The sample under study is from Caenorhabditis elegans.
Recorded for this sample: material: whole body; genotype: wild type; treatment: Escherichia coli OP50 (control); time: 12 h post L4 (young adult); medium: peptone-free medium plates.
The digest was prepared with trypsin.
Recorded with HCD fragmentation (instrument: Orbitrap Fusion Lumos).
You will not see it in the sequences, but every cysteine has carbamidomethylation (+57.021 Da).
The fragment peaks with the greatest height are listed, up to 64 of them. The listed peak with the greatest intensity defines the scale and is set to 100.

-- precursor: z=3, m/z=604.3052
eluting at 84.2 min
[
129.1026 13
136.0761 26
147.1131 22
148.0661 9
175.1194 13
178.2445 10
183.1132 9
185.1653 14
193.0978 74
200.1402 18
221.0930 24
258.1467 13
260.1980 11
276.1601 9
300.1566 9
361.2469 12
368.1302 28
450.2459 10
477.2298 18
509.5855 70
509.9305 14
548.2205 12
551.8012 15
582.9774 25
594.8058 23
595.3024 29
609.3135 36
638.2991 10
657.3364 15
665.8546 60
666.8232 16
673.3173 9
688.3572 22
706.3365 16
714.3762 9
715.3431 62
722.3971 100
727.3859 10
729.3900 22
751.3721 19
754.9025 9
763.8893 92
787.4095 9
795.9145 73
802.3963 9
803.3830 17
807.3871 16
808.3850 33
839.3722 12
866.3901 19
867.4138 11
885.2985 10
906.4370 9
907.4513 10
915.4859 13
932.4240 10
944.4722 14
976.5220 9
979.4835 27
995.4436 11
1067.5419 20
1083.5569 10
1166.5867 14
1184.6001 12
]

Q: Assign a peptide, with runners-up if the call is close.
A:
1. GYM(+15.99)LLDRENNVETLK 0.99

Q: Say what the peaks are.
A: y1 at 147.1131, y2 at 260.1980, y3 at 361.2469, y9²⁺ at 551.8012, y10²⁺ at 609.3135, y11²⁺ at 665.8546, y12²⁺ at 722.3971, y13²⁺ at 795.9145, b2 at 221.0930, b3 at 368.1302, y1-H2O at 129.1026, y11-NH3²⁺ at 657.3364, a2 at 193.0978, parent-CH4SO³⁺ at 582.9774, Imm-Y at 136.0761
Looks chimeric with: GDLPPGTELEDTHQFR (3+), giving y1 at 175.1194, y3 at 450.2459, y5 at 688.3572, y6 at 803.3830, y7 at 932.4240